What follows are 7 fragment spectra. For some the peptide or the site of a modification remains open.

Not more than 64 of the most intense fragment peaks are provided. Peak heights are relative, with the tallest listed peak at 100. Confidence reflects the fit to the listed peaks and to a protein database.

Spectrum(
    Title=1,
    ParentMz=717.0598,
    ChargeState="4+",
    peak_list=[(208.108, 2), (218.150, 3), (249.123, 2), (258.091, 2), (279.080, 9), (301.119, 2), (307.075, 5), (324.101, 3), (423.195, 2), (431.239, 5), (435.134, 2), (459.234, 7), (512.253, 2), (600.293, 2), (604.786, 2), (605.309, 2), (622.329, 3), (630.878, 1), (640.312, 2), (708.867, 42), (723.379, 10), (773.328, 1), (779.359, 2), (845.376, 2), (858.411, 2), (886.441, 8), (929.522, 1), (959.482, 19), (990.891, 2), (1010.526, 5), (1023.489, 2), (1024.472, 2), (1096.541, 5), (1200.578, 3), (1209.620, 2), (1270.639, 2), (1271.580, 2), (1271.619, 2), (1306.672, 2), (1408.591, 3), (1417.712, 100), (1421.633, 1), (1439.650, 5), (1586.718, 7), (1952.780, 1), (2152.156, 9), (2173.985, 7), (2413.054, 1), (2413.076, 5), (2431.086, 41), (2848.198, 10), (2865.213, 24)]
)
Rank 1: C[Carbamidomethyl]YQ[Ammonia-loss]PC[Carbamidomethyl]KDSEKFC[Carbamidomethyl]AGQHYTNAVYR - 0.75; other - 0.25
Peaks accounted for: 2431.086 = y20, 2865.213 = precursor, 723.379 = y6, 886.441 = y7, 2173.985 = y18, 1586.718 = y13, 2413.076 = y20-H2O, 1439.650 = y12, 622.329 = y5, 324.101 = b2, 435.134 = b3, 512.253 = y8++, 1023.489 = y8, 604.786 = y10++, 605.309 = y5-NH3, 1271.580 = y21++, 640.312 = y11++, 1421.633 = y12-H2O

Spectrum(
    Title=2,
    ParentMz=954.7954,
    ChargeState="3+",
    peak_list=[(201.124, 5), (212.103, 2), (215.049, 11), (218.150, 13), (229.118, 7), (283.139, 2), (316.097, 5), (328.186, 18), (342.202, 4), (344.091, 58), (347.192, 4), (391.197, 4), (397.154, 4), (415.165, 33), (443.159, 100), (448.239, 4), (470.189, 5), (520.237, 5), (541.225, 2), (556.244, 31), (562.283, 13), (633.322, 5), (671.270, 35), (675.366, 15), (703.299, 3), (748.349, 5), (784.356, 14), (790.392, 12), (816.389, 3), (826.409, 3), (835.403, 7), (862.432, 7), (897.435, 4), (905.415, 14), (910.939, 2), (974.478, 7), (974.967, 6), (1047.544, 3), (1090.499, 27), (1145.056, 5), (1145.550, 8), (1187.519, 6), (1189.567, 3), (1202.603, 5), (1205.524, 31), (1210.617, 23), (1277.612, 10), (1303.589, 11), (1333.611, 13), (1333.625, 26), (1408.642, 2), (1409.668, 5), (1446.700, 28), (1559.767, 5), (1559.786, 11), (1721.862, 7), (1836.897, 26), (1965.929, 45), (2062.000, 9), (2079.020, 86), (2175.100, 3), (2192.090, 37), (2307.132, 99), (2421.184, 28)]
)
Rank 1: C[Pyro-carbamidomethyl]AEVLDILENYLLKDGQDDINTEAK - 0.75; other - 0.25
Peaks accounted for: 443.159 = b4, 2307.132 = y20, 2079.020 = y18, 344.091 = b3, 1965.929 = y17, 2192.090 = y19, 671.270 = b6, 415.165 = a4, 556.244 = b5, 1205.524 = y11, 1446.700 = y13, 1090.499 = y10, 1333.625 = y12, 1836.897 = y16, 1210.617 = y21++, 328.186 = internal VLD, 675.366 = y6, 784.356 = b7, 905.415 = y8, 562.283 = y5, 218.150 = y2, 790.392 = y7, 1559.786 = y14, 215.049 = b2, 1303.589 = b11, 2062.000 = y18-NH3, 1145.550 = y20-NH3++, 974.478 = y17-H2O++, 229.118 = internal EV, 1187.519 = y11-H2O, 974.967 = y17-NH3++, 201.124 = y2-NH3, 520.237 = internal LENY, 1145.056 = y20-H2O++, 316.097 = a3, 342.202 = internal EVL, 448.239 = y4, 391.197 = internal NYL, 347.192 = y3, 897.435 = b8, 2175.100 = y19-NH3

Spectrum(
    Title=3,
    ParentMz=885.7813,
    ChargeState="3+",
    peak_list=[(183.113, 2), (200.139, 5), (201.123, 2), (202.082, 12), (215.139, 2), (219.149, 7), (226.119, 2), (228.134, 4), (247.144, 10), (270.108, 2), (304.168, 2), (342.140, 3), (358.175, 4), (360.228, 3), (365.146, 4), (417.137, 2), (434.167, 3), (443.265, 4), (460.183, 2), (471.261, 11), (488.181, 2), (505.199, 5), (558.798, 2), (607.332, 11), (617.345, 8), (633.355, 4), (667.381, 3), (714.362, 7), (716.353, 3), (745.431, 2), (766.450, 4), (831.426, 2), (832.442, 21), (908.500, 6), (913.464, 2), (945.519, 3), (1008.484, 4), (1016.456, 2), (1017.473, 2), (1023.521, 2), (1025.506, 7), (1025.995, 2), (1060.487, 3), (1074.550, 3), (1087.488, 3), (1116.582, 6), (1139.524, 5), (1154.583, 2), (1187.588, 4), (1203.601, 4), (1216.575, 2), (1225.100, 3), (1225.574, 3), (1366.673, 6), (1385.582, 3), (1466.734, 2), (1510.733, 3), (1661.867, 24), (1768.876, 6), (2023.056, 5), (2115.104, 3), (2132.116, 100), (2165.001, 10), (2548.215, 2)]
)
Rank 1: SNYSAPPYLPVVYEELPQPPTHR selected as M+1 - 0.90
Peaks accounted for: 2132.116 = y18, 1661.867 = y14, 832.442 = y7, 202.082 = b2, 471.261 = internal PPYL, 607.332 = y5, 1366.673 = y11, 505.199 = b5-H2O, 1203.601 = y10, 358.175 = internal PPY, 365.146 = b3, 434.167 = b4-H2O, 2115.104 = y18-NH3, 945.519 = y8, 667.381 = internal PPYLPV, 831.426 = y14++, 226.119 = internal PQ, 304.168 = y5++

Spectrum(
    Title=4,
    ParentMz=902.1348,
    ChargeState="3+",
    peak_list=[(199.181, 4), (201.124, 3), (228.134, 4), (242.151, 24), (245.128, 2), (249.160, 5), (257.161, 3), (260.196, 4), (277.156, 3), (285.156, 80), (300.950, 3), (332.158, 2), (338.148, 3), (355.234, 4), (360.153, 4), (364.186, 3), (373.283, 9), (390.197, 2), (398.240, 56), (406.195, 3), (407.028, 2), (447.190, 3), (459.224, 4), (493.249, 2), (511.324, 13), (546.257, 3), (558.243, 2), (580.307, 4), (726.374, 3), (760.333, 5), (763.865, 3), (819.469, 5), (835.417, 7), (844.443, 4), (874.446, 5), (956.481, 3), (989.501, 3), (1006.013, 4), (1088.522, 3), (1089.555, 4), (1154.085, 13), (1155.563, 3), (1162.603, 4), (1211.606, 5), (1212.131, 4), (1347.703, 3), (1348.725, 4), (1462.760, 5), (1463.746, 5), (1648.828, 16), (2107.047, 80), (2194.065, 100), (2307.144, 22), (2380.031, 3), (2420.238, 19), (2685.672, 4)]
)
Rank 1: [Carbamyl]-LQLLSPFDVWDGKDLDDMTVLIK - 0.85; other - 0.15
Peaks accounted for: 2194.065 = y19, 2107.047 = y18, 285.156 = b2, 398.240 = b3, 242.151 = internal QL, 2307.144 = y20, 2420.238 = y21, 1648.828 = y14, 511.324 = b4, 1154.085 = y20++, 373.283 = y3, 874.446 = y15++, 760.333 = internal PFDVWD, 819.469 = y7, 1462.760 = y13, 355.234 = internal QLL, 360.153 = internal PFD, 260.196 = y2, 459.224 = internal PFDV, 1162.603 = y10, 447.190 = internal SPFD, 201.124 = internal LS, 1088.522 = y19-H2O++, 257.161 = a2, 1347.703 = y12, 332.158 = internal SPF, 245.128 = internal PF

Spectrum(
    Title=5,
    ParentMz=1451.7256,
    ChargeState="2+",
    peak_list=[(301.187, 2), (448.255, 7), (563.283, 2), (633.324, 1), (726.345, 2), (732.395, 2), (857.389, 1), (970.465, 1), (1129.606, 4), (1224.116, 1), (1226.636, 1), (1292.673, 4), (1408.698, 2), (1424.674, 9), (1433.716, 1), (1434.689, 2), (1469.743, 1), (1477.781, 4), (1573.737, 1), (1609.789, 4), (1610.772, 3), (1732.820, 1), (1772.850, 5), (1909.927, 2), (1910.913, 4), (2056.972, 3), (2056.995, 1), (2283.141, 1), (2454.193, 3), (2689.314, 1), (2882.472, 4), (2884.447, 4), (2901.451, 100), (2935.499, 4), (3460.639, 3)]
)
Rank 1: LVNEYLLFHYGKPEEVLMYDFGPK selected as M+1 - 0.99
Peaks accounted for: 2901.451 = precursor, 1424.674 = y12, 448.255 = y4, 1772.850 = y15, 1292.673 = b10, 1477.781 = b12, 1609.789 = y14, 1129.606 = b9, 2454.193 = b20, 1909.927 = y16, 301.187 = y3, 726.345 = y6, 563.283 = y5, 732.395 = b6, 2283.141 = y19, 2056.995 = y17, 857.389 = y7, 2689.314 = y22, 970.465 = y8

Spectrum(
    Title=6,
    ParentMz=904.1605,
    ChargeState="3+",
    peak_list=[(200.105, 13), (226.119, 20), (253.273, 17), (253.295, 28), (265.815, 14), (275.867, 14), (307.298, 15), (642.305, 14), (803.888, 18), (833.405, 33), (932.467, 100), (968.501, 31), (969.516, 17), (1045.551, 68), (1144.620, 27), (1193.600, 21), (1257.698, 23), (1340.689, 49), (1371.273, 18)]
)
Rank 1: LEEAAQVNLPQFLLVLVNELADGSK - 0.90
Peaks accounted for: 932.467 = y9, 1045.551 = y10, 1340.689 = b12, 833.405 = y8, 968.501 = b9, 1144.620 = y11, 1257.698 = y12, 1193.600 = b11, 226.119 = internal PQ, 642.305 = b6, 200.105 = internal AQ

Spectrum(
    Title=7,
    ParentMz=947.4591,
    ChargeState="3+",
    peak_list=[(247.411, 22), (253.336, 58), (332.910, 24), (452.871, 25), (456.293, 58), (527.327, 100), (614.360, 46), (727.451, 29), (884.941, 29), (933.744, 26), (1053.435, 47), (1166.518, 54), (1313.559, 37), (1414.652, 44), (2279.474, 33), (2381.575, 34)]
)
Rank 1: EVSPQALSLC[Carbamidomethyl]DAFGMTEEM[Oxidation]LSAPIAR selected as M+1 - 0.35; EVSPQALSLC[Carbamidomethyl]DAFGM[Oxidation]TEEMLSAPIAR selected as M+1 - 0.20; other - 0.45
Positional isomers that this scan does not fully resolve.
Peaks accounted for for the leading candidate: 527.327 = y5, 456.293 = y4, 614.360 = y6, 727.451 = y7

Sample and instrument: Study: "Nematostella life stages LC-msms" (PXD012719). Species of origin: Nematostella vectensis. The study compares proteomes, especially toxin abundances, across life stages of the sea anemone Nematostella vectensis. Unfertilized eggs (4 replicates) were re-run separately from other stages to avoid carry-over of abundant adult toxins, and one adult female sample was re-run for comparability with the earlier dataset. The digestion used trypsin. The instrument used was Q Exactive. Multiply charged fragments may be listed at their singly charged m/z, since the data were charge-deconvoluted.